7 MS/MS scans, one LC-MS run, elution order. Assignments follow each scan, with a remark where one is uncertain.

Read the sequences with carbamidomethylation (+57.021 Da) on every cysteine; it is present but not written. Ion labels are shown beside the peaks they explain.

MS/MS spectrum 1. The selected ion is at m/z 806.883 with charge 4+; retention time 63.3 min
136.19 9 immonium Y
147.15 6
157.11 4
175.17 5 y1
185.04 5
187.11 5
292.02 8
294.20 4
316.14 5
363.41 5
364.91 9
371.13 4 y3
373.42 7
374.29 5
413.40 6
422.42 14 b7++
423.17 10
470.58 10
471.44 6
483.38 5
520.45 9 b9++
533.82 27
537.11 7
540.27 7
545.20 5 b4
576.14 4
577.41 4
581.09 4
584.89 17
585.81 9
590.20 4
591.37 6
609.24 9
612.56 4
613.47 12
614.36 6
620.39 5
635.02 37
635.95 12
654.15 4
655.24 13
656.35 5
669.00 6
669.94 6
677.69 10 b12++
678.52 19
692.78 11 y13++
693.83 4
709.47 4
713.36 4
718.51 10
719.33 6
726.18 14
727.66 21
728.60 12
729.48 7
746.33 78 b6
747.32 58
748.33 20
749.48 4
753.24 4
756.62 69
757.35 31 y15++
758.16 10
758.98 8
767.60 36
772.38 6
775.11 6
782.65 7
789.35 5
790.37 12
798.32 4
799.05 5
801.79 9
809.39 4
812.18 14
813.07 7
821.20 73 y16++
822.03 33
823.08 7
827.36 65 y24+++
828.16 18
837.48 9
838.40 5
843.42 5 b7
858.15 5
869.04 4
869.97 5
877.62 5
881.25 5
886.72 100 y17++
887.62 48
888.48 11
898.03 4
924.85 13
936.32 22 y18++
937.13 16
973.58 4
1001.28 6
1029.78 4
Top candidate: RPQYSNPPVQGEVMEGADN[+0.9840]QGAGEQGRPVR
Match confidence: outside chance, 35%
Also possible: RPQYSNPPVQGEVMEGADNQGAGEQ[+0.9840]GRPVR, outside chance, 15%; RPQYSNPPVQ[+0.9840]GEVMEGADNQGAGEQGRPVR, outside chance, 10%; RPQYSN[+0.9840]PPVQGEVMEGADNQGAGEQGRPVR, outside chance, 10%; something unlisted, outside chance, 30%
These differ only in where the modification sits.

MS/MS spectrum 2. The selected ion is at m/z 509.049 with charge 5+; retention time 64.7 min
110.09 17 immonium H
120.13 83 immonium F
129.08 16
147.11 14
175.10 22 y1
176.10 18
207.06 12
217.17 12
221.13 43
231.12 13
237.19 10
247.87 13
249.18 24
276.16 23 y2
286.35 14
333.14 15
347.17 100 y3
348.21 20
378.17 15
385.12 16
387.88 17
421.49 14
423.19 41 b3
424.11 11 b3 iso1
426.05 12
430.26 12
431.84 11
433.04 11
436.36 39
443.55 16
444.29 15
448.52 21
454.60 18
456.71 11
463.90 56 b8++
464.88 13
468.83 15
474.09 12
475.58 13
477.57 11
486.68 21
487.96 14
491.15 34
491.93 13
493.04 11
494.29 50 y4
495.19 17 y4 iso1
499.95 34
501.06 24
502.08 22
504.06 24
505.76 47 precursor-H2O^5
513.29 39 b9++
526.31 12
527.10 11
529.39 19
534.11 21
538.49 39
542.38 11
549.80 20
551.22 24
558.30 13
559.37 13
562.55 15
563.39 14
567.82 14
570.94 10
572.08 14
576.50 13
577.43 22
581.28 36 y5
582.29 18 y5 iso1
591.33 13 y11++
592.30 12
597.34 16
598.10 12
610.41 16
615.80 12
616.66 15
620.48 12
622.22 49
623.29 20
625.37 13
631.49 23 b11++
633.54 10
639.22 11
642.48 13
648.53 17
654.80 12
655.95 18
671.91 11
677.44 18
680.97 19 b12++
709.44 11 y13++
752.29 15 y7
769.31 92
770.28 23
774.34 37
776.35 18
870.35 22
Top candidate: ERHPGSFDVVHVKDAN[+0.9840]GNSFATR
Match confidence: probable, 90%

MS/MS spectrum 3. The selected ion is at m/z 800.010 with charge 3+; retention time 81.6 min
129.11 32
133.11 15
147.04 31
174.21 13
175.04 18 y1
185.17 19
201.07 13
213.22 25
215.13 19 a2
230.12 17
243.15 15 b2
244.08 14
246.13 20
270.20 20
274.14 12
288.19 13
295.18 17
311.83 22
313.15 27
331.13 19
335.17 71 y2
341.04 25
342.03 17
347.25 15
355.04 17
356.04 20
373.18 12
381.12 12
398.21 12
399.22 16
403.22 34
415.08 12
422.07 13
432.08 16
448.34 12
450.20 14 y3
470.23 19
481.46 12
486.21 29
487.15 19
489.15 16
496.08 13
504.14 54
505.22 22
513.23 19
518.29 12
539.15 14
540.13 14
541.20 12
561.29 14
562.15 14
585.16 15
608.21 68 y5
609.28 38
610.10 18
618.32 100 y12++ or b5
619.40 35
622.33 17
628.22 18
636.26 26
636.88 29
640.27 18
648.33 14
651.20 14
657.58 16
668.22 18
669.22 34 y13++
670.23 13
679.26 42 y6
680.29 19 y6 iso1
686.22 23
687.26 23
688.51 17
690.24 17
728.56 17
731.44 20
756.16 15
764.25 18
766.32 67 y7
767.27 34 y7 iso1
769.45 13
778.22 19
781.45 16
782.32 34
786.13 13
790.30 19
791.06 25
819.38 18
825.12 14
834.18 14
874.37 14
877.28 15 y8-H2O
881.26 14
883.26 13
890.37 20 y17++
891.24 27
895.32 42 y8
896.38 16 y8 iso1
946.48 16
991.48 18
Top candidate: ELSQCICIGTPDGAESAGTDCR at M+1
Match confidence: secure, 99%

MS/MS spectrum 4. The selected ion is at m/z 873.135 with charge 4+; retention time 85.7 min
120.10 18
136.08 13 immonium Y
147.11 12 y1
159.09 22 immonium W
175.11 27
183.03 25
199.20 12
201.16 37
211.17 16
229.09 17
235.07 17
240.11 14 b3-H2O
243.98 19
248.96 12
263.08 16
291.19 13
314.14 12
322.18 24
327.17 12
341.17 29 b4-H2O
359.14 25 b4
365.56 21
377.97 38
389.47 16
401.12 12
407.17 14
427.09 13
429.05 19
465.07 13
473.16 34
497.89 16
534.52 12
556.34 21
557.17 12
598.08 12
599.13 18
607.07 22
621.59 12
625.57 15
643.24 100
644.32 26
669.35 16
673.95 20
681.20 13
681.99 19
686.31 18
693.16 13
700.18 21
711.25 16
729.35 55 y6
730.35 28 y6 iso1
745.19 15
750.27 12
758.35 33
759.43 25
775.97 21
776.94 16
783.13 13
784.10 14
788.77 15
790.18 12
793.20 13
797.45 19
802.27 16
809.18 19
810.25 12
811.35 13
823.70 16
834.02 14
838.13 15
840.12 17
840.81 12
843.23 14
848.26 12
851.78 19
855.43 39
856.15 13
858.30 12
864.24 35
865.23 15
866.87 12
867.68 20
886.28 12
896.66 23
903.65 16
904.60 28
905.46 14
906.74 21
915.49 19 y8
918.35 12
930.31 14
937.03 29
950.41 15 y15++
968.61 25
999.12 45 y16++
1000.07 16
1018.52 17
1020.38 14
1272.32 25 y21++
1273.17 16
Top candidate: GSITCTYYGWSDTPSCYERECSVPTLDRK at M+1
Match confidence: probable, 90%

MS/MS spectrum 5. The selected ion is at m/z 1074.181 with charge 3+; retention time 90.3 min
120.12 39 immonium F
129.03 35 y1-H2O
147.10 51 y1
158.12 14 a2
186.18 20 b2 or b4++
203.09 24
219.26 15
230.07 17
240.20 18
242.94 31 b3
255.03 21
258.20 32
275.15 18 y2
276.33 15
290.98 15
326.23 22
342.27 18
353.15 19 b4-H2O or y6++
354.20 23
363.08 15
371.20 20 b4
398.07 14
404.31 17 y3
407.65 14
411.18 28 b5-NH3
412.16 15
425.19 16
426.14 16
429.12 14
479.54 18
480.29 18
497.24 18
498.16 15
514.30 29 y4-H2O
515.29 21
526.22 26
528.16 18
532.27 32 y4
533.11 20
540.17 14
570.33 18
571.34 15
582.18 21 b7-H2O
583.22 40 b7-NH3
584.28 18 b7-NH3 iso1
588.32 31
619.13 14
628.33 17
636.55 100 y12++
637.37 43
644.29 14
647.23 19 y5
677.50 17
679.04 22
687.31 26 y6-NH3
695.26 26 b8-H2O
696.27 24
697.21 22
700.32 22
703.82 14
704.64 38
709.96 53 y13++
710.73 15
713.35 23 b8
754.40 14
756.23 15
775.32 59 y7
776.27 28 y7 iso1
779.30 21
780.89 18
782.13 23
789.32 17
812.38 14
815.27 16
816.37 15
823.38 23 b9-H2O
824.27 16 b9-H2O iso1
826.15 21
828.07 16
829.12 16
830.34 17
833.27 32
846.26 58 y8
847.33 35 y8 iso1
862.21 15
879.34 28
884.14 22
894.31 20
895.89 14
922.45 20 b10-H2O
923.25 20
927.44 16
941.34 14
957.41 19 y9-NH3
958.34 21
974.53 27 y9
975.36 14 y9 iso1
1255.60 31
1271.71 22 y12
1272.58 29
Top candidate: QGGQGDGIQVNSQFQQEFPSLQAAGDQEKK at M+1
Match confidence: probable, 85%
Also possible: something unlisted, outside chance, 15%

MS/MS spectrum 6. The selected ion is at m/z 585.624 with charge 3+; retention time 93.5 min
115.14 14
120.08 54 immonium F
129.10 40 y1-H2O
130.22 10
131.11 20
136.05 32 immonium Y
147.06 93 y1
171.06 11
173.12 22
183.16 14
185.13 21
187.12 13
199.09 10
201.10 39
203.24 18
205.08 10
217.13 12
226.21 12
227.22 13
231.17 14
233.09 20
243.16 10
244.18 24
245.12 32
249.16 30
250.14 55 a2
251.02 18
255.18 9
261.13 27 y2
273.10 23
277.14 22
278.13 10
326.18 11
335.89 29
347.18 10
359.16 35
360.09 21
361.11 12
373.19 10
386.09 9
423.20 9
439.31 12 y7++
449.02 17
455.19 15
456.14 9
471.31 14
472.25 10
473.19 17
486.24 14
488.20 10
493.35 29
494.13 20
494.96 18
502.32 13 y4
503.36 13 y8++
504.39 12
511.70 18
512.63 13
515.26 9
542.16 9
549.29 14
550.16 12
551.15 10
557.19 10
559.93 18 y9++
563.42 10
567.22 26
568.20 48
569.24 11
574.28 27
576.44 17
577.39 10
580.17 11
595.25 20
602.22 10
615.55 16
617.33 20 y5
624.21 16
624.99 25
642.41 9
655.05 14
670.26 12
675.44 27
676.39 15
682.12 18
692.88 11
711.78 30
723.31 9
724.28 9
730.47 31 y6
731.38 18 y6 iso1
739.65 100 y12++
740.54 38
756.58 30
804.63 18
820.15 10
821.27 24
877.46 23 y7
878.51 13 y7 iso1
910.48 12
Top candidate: NYN[+0.9840]DELQFLDKINK
Match confidence: probable, 90%

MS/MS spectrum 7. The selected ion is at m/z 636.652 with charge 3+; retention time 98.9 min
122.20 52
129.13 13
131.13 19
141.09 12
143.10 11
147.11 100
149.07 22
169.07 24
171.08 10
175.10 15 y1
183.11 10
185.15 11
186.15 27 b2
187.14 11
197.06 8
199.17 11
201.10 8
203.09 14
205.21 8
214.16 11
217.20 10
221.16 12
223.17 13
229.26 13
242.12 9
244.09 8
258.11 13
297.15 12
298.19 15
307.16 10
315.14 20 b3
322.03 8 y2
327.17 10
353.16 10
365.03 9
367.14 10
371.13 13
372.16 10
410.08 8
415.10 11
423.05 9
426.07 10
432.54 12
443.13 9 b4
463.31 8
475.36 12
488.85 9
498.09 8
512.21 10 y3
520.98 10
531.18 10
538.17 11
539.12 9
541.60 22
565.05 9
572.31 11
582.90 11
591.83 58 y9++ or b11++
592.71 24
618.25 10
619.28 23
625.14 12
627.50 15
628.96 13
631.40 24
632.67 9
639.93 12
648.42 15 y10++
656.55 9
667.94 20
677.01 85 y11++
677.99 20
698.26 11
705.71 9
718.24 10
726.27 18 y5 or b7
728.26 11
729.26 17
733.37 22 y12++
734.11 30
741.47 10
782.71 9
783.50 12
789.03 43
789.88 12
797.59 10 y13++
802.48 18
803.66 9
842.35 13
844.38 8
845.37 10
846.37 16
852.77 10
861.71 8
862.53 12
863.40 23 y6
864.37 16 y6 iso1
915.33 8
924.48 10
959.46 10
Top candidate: ANEQLGLTSMHTLW[+3.9949]FR
Match confidence: probable, 90%

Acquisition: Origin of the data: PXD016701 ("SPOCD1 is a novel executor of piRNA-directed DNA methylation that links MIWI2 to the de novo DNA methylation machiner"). The sample was sourced from Mus musculus. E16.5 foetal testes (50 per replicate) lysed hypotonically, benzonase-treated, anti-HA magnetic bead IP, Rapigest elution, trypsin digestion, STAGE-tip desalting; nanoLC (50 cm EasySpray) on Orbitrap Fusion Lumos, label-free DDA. Sample details: material: foetal testis; time: embryonic day 16.5; genotype: wild type; treatment: benzonase; extract: anti-HA immunoprecipitation. Peptides were generated by digestion with trypsin. The instrument was Orbitrap Fusion Lumos, and the fragmentation method was HCD. The fragment scans are low resolution (about ±0.5 m/z).